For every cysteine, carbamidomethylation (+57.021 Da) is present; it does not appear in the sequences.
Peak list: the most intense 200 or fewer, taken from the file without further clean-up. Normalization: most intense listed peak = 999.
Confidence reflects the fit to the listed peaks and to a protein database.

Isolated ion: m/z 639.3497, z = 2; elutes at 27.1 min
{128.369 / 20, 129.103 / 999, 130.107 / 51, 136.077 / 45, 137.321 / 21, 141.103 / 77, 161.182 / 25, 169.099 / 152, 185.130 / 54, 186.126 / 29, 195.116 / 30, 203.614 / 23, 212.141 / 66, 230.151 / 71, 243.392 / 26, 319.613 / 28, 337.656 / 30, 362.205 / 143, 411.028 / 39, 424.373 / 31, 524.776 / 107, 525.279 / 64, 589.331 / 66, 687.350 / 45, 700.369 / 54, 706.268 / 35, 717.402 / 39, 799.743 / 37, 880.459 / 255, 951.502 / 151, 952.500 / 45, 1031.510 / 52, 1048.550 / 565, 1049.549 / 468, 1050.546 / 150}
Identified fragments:
| m/z | ion |
|---|---|
| 362.205 | y3 |
| 589.331 | y5 |
| 717.402 | y6 |
| 880.459 | y7 |
| 951.502 | y8 |
| 1048.550 | y9 |
| 524.776 | y9^2 |
| 230.151 | b2 |
| 129.103 | y1-H2O |
| 700.369 | y6-NH3 |
| 1031.510 | y9-NH3 |
| 212.141 | b2-H2O |
| 141.103 | internal PA-CO |
| 169.099 | internal PA |
| 687.350 | internal PAYQNL |
| 136.077 | Y immonium |
| 130.107 | y1-H2O iso1 |
| 525.279 | y9^2 iso1 |
| 952.500 | y8 iso1 |
| 1049.549 | y9 iso1 |
| 1050.546 | y9 iso2 |
Sequences that fit:
- TKPAYQNLSQK (0.99)
PTMs: none
Chemical formula: C56H92N16O18
Monoisotopic mass: 1276.6776 Da
Precursor error: +5.7 ppm
Cleavages seen: 6 of 10
Protein match: Biorientation of chromosomes in cell division protein 1-like 2 (BOD1L2, Q8IYS8)
Location: 65-75
Residues the ladder does not order: T1-K2, N7-L8, S9-K11

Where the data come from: Species of origin: Homo sapiens. Fragment ions were generated by HCD.